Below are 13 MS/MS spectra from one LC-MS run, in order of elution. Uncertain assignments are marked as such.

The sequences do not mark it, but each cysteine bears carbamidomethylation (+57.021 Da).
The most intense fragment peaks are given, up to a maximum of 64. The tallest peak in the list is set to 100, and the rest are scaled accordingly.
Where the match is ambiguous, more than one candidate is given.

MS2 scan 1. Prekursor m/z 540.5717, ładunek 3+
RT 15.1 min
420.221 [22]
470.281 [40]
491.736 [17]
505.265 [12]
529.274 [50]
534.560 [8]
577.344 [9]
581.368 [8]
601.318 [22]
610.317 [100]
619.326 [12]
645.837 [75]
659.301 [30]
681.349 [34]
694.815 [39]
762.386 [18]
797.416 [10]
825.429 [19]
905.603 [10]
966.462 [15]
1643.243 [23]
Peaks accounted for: y4 529.274; precursor-H2O(3+) 534.560; y11-H3PO4(2+) 610.317; y12-H3PO4(2+) 645.837; y11(2+) 659.301; y13-H3PO4(2+) 681.349; y12(2+) 694.815; y9-H3PO4 966.462
First choice: CAAPRPPSSS[Phospho]PEQR
P(correct): 70%
Could also be: CAAPRPPSS[Phospho]SPEQR - 15%; CAAPRPPS[Phospho]SSPEQR - 5%
Localization is not certain.

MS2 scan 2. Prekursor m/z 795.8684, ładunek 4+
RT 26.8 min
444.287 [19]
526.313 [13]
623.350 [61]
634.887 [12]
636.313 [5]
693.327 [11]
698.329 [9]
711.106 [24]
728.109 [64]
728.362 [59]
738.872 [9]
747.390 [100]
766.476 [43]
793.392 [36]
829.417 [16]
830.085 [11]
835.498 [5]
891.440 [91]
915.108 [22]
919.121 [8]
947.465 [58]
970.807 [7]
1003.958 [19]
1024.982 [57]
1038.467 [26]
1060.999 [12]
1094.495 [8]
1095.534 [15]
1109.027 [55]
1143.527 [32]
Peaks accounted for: no assignments
First choice: none found

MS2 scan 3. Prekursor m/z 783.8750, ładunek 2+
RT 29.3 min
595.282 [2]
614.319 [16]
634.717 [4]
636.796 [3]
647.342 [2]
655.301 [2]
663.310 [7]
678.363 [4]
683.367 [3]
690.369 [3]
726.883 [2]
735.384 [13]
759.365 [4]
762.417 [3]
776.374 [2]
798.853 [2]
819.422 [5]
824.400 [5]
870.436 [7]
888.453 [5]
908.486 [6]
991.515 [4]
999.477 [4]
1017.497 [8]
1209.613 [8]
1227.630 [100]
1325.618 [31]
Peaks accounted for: no assignments
First choice: no peptide assigned

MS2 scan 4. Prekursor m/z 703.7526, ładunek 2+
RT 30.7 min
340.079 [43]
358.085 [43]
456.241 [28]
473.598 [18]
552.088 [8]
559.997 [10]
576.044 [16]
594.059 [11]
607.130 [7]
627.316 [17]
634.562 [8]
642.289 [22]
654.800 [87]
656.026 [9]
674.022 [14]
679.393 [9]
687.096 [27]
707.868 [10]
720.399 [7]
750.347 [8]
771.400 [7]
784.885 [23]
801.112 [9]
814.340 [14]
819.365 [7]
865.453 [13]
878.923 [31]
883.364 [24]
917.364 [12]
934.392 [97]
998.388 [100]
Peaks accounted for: no assignments
First choice: no confident match

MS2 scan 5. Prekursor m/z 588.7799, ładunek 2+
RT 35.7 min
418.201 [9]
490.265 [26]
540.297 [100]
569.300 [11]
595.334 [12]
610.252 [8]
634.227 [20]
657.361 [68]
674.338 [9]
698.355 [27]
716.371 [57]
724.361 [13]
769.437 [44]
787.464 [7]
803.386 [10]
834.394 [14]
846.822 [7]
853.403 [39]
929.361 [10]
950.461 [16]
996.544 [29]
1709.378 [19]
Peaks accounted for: y4 490.265; y5-H2O 569.300; y6 674.338; y7 803.386
First choice: ELMESPISDR
P(correct): 65%
Could also be: something else - 35%

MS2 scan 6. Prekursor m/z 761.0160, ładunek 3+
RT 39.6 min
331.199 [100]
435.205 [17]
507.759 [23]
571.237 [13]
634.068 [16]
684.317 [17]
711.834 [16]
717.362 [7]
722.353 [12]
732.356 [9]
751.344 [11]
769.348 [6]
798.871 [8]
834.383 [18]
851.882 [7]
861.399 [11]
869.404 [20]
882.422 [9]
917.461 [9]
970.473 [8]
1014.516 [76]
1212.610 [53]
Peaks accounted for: y3 331.199; y10(2+) 507.759; internal PSEDAA 571.237; b7-H3PO4 732.356; b15-H3PO4(2+) 798.871; b16-H3PO4(2+) 834.383; y9 917.461; b9-H3PO4 970.473; y10 1014.516; y12 1212.610
First choice: S[Phospho]PSTTYLHTPTPSEDAAIPSK as its M+1 isotope
P(correct): 90%

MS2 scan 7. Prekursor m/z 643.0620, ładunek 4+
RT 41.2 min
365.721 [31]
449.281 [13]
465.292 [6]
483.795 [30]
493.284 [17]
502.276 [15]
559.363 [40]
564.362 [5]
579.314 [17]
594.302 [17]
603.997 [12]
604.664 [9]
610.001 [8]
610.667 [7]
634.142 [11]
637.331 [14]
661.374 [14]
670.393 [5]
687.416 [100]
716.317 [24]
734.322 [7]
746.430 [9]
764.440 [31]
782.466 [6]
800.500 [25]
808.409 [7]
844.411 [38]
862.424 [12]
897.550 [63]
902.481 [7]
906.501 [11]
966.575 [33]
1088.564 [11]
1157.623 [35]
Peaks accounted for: no assignments
First choice: unassigned

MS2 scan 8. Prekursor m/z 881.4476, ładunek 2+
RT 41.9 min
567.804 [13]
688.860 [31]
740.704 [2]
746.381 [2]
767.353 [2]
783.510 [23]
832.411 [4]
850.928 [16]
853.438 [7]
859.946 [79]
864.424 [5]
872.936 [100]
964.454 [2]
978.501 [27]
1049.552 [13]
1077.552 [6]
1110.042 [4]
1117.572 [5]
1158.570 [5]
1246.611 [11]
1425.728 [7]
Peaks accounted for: precursor-NH3(2+) 872.936; b8 964.454; y10-H3PO4 1049.552; b10 1158.570; y11 1246.611
First choice: RLM[Oxidation]VVT[Phospho]PAGHSDVKR
P(correct): 30%
Could also be: RLM[Oxidation]VVTPAGHS[Phospho]DVKR - 20%; something else - 50%
Localization is not certain.

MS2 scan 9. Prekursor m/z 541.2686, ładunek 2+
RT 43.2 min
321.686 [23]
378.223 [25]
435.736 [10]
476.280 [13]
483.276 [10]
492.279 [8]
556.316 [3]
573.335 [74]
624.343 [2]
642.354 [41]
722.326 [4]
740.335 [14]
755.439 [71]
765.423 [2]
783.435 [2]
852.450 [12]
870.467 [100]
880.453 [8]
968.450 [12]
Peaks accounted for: y6-H3PO4(2+) 321.686; y7-H3PO4(2+) 378.223; y8-H3PO4(2+) 435.736; y4 476.280; precursor-H3PO4(2+) 492.279; y5-NH3 556.316; y5 573.335; y6-H3PO4 642.354; y6-H2O 722.326; y6 740.335; y7-H3PO4 755.439; y8-H3PO4 870.467; y8 968.450
First choice: IDIS[Phospho]PSTLR
P(correct): 98%

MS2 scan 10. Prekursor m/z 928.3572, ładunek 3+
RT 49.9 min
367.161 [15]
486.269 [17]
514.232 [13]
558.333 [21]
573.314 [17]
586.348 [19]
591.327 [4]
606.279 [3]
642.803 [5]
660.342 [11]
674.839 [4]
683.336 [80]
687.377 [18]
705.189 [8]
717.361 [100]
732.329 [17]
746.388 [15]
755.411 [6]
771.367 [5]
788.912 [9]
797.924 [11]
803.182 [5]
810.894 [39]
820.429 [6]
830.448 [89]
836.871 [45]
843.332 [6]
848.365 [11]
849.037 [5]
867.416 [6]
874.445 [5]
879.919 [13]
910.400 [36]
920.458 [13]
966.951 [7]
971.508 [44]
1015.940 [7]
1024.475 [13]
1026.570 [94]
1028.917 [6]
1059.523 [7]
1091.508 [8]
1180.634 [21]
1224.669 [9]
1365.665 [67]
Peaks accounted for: no assignments
First choice: unknown

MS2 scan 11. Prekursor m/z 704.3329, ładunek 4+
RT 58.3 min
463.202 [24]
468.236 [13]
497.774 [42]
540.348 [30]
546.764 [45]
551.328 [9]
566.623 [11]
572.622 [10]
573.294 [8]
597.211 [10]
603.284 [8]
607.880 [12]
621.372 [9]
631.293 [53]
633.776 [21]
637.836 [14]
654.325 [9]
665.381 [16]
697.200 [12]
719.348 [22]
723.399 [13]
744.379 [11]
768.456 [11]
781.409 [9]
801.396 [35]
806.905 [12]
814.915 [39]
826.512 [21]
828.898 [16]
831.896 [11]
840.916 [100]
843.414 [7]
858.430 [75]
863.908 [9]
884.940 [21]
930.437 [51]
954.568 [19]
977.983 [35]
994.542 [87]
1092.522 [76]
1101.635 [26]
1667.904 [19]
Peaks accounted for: b4 463.202; y5 540.348; y10(2+) 551.328; b6 631.293; y12(2+) 665.381; b7 744.379; b8 801.396; y15-H3PO4(2+) 814.915; y8 826.512; y16-H3PO4(2+) 858.430; y15(2+) 863.908; b9 930.437; y9 954.568; y20(2+) 1092.522; y10 1101.635
First choice: SPMFPALGEASS[Phospho]DDDLFQSAKPKPAK
P(correct): 85%
Could also be: something else - 15%

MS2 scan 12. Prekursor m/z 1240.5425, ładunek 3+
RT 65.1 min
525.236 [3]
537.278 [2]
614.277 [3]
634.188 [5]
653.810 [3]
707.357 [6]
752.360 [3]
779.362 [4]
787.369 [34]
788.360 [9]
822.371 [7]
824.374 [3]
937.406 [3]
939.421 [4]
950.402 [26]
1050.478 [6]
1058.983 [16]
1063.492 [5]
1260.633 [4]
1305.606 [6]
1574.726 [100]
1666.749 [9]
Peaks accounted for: no assignments
First choice: no confident match

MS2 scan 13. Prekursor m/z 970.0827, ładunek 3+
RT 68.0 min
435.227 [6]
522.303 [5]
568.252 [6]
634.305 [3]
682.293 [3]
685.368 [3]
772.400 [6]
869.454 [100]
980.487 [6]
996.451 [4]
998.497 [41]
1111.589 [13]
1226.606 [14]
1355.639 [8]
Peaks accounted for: y7(2+) 435.227; y4 522.303; b6-H3PO4 568.252; b7-H3PO4 682.293; y5 685.368; y6 772.400; y7 869.454; y8-H2O 980.487; b10-H3PO4 996.451; y8 998.497; y9 1111.589; y10 1226.606; y11 1355.639
First choice: AGS[Phospho]PLCNSNLQDSEEDIEPSYSLFR
P(correct): 75%
Could also be: AGSPLCNS[Phospho]NLQDSEEDIEPSYSLFR - 10%; AGSPLCNSNLQDS[Phospho]EEDIEPSYSLFR - 5%
Localization is not certain.

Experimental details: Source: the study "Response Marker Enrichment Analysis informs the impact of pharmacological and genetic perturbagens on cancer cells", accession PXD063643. The specimen is from Homo sapiens. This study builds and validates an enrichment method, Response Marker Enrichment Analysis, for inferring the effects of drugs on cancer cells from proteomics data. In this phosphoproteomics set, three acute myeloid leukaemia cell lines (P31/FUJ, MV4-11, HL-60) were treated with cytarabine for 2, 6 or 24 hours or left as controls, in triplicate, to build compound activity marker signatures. Sample details: strain: MV4-11; material: acute myeloid leukaemia cell line cells; health: acute myeloid leukaemia; treatment: cytarabine; dose: 2 µM; time: 24 h; extract: phosphopeptide enrichment (TiO2). Peptides were produced with trypsin as the protease. The measurements were made on Q Exactive.